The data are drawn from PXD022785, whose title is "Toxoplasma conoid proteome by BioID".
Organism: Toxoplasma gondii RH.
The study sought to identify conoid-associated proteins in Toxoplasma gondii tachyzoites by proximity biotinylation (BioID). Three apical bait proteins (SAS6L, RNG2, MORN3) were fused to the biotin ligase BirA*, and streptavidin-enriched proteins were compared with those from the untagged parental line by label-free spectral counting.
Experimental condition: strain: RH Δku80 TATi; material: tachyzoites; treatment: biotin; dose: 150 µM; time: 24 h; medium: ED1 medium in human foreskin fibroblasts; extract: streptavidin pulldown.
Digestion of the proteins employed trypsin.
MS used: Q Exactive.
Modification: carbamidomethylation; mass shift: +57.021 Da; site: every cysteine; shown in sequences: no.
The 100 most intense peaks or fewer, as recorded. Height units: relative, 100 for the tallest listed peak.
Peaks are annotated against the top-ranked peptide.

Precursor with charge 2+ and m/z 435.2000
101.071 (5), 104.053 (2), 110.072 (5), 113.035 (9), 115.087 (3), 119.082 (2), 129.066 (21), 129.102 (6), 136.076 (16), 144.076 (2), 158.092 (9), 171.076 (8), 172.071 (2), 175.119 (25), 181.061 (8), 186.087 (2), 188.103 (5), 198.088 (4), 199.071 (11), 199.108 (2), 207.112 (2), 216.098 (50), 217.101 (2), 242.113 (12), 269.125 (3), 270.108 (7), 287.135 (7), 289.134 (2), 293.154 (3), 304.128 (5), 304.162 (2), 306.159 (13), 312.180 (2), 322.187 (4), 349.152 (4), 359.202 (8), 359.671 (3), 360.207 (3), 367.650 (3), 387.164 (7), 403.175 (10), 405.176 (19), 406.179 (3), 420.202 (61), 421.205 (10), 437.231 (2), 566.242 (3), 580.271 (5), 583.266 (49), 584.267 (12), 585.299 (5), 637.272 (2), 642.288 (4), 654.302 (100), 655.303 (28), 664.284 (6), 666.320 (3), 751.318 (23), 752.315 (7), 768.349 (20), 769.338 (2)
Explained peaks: 104.053 Imm-M, 136.076 Imm-Y, 158.092 y1-NH3, 175.119 y1, 186.087 internal-NA, 188.103 a2, 198.088 b2-H2O, 199.071 b2-NH3, 216.098 b2, 217.101 b2 isotope, 269.125 b3-H2O, 270.108 b3-NH3, 287.135 b3, 289.134 y2-NH3, 306.159 y2, 349.152 internal-NAY, 403.175 y3-NH3, 420.202 y3, 421.205 y3 isotope, 566.242 y4-NH3, 583.266 y4, 584.267 y4 isotope, 637.272 y5-NH3, 654.302 y5, 655.303 y5 isotope, 751.318 y6-NH3, 752.315 y6-NH3 isotope, 768.349 y6
Suggested sequence: TNAYNMR (0.99)
Mods: none | Formula: C35H56N12O12S | Theoretical neutral mass: 868.3861 Da | Cleavages seen: 6 of 6 | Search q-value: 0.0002 | Observed mass: 868.385 Da | Order not fixed by the main ion series: none